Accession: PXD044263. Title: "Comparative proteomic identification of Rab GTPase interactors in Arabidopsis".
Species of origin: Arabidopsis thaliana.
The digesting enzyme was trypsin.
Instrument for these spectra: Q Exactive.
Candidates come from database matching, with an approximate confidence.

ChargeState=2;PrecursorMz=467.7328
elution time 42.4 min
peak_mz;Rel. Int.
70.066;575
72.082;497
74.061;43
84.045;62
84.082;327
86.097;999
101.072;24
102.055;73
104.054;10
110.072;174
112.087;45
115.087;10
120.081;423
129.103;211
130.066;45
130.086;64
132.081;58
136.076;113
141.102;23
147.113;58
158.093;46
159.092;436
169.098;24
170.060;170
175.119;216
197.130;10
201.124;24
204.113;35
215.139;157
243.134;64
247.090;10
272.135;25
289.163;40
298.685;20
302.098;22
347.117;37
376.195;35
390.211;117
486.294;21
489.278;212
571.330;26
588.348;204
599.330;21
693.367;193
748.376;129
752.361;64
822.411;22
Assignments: 175.119 (y1 +R), 289.163 (y3 +GG), 390.211 (y4 +T), 489.278 (y5 +V), 588.348 (y6 +V), 748.376 (y7 +C(+57.02)), 347.117 (b2 +WC(+57.02)), 158.093 (y1-NH3), 272.135 (y3-NH3), 72.082 (imm(V)), 74.061 (imm(T)), 112.087 (imm(R-NH3)), 159.092 (imm(W))
First choice: WC(+57.02)VVTGGR, probability 0.99
Elemental formula: C40H63N13O11S | Monoisotopic mass: 933.4491 Da | Precursor error: +2.1 ppm | Matched intensity: 33% | Backbone bonds with an ion: 6 of 7 | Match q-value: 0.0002 | Precursor neutral mass: 933.451 Da | Order not fixed by the main ion series: none